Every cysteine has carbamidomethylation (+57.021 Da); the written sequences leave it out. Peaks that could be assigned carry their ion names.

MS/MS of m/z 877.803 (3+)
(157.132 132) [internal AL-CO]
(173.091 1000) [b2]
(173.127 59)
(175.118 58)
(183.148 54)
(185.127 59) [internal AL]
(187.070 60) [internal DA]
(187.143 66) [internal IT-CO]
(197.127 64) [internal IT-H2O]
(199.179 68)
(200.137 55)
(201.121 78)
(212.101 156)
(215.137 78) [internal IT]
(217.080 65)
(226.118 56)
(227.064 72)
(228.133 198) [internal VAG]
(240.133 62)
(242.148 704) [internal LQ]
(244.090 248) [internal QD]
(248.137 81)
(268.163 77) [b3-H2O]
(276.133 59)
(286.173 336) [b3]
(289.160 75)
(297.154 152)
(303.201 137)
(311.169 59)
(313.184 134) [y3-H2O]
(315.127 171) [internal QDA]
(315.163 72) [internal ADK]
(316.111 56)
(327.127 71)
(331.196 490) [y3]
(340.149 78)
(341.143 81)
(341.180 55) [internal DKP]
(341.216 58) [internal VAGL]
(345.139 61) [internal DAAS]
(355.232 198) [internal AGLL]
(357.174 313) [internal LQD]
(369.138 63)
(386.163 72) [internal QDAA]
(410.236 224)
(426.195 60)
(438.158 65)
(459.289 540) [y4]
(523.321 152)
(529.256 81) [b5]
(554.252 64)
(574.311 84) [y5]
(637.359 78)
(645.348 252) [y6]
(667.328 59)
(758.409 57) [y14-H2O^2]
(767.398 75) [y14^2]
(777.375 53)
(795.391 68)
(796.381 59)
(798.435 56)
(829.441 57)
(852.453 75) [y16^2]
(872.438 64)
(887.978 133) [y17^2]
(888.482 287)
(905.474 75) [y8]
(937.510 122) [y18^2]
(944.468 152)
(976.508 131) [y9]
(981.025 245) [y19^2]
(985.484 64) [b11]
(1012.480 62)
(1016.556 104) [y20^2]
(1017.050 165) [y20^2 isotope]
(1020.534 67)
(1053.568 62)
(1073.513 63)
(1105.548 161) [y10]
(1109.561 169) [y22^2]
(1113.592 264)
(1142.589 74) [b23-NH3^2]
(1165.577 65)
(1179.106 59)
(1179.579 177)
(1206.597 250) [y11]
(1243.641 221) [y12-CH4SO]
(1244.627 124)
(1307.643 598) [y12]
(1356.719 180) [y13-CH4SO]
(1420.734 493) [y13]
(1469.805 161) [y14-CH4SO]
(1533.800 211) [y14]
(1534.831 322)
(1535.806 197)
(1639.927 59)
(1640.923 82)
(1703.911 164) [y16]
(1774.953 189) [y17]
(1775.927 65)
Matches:
1) TALQDAASVAGLLITTEAM(ox)IADKPSK (prob. 99%)
Modified residues: oxidation on M19
Elemental formula: C113H195N29O40S
Explained intensity: 67%
Backbone bonds with an ion: 21 of 25
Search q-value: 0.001
Observed mass: 2630.387 Da

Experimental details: The digesting enzyme was trypsin. Instrument: Q Exactive.